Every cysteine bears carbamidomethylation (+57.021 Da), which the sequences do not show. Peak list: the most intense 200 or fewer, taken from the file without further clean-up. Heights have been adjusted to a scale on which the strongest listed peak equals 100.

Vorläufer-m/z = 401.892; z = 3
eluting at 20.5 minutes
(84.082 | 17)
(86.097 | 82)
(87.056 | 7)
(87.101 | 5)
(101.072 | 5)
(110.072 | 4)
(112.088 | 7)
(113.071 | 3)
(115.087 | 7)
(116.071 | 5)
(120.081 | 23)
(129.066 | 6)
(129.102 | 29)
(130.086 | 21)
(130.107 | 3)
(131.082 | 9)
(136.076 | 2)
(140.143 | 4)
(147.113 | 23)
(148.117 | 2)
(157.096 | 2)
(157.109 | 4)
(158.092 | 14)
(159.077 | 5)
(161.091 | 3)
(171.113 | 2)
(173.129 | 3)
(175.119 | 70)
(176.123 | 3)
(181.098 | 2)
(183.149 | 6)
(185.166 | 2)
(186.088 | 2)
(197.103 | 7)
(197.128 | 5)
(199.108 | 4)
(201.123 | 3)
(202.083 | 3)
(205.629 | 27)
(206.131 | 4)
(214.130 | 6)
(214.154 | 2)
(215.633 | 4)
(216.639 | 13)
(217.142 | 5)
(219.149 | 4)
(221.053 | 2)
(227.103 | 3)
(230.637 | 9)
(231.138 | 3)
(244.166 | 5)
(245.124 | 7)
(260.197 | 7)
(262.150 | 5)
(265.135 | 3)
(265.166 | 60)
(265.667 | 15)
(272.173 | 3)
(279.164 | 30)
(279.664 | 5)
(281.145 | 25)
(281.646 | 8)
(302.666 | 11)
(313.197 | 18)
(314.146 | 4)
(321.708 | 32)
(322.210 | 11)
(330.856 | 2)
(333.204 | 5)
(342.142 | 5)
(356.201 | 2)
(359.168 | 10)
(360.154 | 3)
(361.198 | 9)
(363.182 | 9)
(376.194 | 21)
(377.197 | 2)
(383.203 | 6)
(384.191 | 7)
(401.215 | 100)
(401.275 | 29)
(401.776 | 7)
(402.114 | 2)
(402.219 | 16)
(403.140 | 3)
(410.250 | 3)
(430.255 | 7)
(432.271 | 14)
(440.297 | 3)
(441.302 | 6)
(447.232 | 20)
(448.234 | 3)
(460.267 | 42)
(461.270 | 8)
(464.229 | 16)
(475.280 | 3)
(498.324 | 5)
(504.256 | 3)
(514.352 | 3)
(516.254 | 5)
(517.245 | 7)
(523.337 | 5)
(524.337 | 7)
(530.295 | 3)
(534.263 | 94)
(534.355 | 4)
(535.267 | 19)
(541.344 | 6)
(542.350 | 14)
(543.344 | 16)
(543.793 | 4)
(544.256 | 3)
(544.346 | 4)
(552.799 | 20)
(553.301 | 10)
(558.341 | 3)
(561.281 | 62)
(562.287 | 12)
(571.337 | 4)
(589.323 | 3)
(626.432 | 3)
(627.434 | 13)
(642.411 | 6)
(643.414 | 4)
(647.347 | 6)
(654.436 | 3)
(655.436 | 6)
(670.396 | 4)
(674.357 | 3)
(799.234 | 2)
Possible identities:
1. VGRFPISANSR, probability 0.99
PTMs: none
Formula: C52H86N18O15
Monoisotopic mass: 1202.6520 Da
Bond coverage: 10 of 10
Protein's organism: Echinococcus multilocularis
Measured neutral mass: 1202.654 Da
Order taken from the database: none
Peak labels:
  175.119 y1
  262.150 y2
  376.194 y3
  447.232 y4
  534.263 y5
  647.347 y6
  552.799 y10^2
  157.096 b2
  313.197 b3
  460.267 b4
  230.637 b4^2
  279.164 b5^2
  157.109 y1-H2O
  158.092 y1-NH3
  245.124 y2-NH3
  359.168 y3-NH3
  516.254 y5-H2O
  543.793 y10-H2O^2
  129.102 a2
  432.271 a4
  131.082 int(SA-CO)
  159.077 int(SA)
  173.129 int(IS-CO)
  186.088 int(AN)
  201.123 int(IS)
  202.083 int(NS)
  214.130 int(GR)
  360.154 int(SANS)
  361.198 int(GRF)
  86.097 L/I immonium
  87.056 N immonium
  112.088 R-NH3 immonium
  120.081 F immonium
  87.101 L/I immonium isotope
  130.107 a2 isotope
  176.123 y1 isotope
  231.138 b4^2 isotope
  279.664 b5^2 isotope
  377.197 y3 isotope
  448.234 y4 isotope
  461.270 b4 isotope
  535.267 y5 isotope
  553.301 y10^2 isotope

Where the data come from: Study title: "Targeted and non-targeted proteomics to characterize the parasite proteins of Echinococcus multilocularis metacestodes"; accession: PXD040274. Source species: Echinococcus multilocularis. Recorded for this sample: material: metacestode vesicle tissue; method: nanoLC C18, Q Exactive, data-dependent label-free. The protein sample was treated with trypsin for digestion. Peptide fragmentation: HCD.